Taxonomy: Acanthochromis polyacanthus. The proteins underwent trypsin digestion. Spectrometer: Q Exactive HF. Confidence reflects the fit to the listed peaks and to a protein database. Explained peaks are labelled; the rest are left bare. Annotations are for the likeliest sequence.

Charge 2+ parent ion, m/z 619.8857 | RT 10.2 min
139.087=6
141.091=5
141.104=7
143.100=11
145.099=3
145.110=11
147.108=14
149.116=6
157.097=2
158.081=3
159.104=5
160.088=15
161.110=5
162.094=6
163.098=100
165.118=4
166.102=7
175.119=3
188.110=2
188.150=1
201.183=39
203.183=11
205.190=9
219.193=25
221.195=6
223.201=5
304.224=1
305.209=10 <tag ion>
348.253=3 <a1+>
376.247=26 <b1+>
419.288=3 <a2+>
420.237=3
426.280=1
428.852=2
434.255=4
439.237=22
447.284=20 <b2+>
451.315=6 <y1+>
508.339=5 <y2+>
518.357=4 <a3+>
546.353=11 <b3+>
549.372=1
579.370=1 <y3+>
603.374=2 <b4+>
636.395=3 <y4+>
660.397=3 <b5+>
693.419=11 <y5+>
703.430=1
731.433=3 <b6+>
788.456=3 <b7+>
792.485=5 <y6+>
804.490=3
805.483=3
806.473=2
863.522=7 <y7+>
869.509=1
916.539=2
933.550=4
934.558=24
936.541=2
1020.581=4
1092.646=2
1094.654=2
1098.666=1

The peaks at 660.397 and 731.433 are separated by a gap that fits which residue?
A gap of 71.036 fits alanine (A), residue mass 71.037.

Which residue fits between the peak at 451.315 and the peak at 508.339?
Gap 57.024: glycine (G), residue mass 57.021.

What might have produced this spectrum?
(+304.21)-AAVGGAGK(+304.21) [99%]